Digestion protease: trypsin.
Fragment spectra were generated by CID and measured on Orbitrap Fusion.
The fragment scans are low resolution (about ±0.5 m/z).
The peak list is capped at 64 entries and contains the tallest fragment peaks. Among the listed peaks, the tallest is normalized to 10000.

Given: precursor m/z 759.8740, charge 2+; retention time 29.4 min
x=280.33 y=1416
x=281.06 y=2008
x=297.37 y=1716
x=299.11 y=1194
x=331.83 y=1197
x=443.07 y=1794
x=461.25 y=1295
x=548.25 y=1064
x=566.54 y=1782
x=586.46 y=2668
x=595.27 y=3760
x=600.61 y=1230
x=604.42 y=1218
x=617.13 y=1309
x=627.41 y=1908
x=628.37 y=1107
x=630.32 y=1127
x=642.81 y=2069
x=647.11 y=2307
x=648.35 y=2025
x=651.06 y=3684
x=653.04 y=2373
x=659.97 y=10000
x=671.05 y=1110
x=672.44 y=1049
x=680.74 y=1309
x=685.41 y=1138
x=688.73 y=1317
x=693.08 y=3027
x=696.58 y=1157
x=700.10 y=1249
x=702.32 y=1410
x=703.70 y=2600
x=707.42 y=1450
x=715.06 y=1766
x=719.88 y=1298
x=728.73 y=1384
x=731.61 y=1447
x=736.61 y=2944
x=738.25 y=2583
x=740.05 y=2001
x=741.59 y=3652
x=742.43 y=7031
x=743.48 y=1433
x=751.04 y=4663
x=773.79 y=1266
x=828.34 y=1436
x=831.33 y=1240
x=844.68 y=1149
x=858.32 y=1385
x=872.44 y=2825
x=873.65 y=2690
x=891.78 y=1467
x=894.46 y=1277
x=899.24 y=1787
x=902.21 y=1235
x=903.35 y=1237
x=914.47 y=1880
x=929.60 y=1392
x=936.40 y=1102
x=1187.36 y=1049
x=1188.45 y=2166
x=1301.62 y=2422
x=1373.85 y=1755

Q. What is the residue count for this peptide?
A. It has 14 residues.

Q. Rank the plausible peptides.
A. AEERMAALGEENAK
P(correct): 99%

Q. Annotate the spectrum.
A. {"659.97": "y12²⁺", "751.04": "precursor-H2O²⁺", "595.27": "y11²⁺", "651.06": "y12-H2O²⁺ or b12²⁺", "872.44": "b8", "1301.62": "b12", "647.11": "y6", "929.60": "b9", "617.13": "b5", "461.25": "y4", "831.33": "y8", "630.32": "y6-NH3", "1187.36": "b11"}

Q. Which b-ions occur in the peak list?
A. b5, b8, b9, b11 and b12.